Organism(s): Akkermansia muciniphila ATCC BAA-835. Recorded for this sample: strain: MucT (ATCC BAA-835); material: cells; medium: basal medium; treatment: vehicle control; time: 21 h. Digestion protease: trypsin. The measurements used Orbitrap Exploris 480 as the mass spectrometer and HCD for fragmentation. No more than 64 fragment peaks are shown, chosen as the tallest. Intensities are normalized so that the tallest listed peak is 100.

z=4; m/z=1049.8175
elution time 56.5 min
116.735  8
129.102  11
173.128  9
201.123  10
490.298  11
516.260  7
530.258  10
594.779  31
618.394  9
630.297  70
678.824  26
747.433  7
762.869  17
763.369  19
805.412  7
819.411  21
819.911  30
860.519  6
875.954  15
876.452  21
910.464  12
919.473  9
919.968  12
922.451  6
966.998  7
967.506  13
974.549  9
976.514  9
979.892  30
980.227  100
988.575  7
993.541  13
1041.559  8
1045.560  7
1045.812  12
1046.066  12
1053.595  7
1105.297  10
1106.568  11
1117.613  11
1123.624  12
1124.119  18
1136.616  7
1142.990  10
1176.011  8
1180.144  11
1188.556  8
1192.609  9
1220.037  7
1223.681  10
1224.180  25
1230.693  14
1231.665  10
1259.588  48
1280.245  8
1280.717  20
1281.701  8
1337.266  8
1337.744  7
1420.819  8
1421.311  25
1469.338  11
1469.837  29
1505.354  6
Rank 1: SGNEHRLGAHEAPPAIISIFLGDLLDEIIEQIEKGGTKK
Confidence: probable
Calculated mass: 4195.2277 Da; Error: +3.1 ppm; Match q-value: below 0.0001; Protein match: Glutamine synthetase catalytic region (Amuc_1258, B2URJ8); Protein positions: 387-425; Organism: Akkermansia muciniphila; Residues whose order the peaks leave open: S1-A9, P14-A15, F20-L21, G22-I28, G35-K39
Explained peaks: 980.227 (y27+++ iso1); 630.297 (b12++); 1259.588 (b12); 594.779 (b11++); 819.911 (b16++ iso1); 979.892 (y27+++); 1469.837 (y27++ iso1); 678.824 (b13++); 1224.180 (y22++ iso1); 1421.311 (y26++ iso1); 819.411 (b16++); 876.452 (b17++ iso1); 763.369 (b15++ iso1); 1124.119 (y20++ iso1); 762.869 (b15++); 875.954 (b17++); 1230.693 (y11); 967.506 (b19-NH3++); 993.541 (y18++); 919.968 (b18++ iso1); 910.464 (b18-H2O++); 1045.812 (precursor-NH3++++ iso1); 1046.066 (precursor-NH3++++ iso2); 1123.624 (y20++); 1469.338 (y27++); 1180.144 (y21++); 1117.613 (y10); 490.298 (y5); 129.102 (y1-H2O); 530.258 (b10++); 201.123 (int IS); 1223.681 (y22++); 919.473 (b18++); 618.394 (y6); 173.128 (int IS-CO); 1188.556 (b11); 1041.559 (y19-NH3++); 1420.819 (y26++); 988.575 (y9); 1045.560 (precursor-NH3++++); 966.998 (b19-H2O++); 747.433 (y7); 860.519 (y8); 922.451 (b9)